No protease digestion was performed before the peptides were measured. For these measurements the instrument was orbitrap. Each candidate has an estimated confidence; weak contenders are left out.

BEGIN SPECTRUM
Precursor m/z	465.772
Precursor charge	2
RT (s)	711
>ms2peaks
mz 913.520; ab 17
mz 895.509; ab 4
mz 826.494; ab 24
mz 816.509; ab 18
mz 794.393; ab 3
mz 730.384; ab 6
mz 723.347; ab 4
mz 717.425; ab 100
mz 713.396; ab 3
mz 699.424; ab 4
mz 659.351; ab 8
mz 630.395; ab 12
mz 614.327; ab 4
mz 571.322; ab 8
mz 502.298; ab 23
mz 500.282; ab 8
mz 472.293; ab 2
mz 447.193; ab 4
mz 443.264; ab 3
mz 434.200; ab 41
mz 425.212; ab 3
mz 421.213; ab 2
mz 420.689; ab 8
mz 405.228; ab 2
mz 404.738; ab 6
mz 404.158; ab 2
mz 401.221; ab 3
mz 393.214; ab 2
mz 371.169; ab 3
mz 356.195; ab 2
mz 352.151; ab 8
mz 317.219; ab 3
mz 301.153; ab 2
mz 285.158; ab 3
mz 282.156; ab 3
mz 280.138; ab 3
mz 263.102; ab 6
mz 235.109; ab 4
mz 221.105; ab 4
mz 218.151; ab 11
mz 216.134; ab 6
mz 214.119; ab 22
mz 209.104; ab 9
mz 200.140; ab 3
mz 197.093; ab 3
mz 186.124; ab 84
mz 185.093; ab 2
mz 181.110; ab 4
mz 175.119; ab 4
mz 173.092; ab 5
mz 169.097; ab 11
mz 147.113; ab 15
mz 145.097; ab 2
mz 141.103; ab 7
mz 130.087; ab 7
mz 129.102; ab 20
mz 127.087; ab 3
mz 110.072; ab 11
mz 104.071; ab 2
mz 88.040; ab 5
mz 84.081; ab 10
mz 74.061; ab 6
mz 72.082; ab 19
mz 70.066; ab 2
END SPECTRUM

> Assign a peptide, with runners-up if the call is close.
NVSKGQVAK - 0.99

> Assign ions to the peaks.
72.08	Imm-V
84.08	Imm-K-17
129.10	y(1)-18
130.09	y(1)-17
147.11	y(1)
186.12	a(2)
197.09	b(2)-17
200.14	y(2)-18
214.12	b(2)
216.13	int. SK
218.15	y(2)
285.16	int. GQV
301.15	b(3)
317.22	y(3)
356.20	int. GQVA
502.30	y(5)
614.33	b(6)
630.40	y(6)
699.42	y(7)-18
713.40	b(7)
717.43	y(7)

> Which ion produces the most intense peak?
m/z 717.425 = y(7); the last 7 residues (SKGQVAK), charge 1+.

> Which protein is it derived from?
Ribosome maturation protein SBDS (SBDS, Q9Y3A5), residues 59 to 67.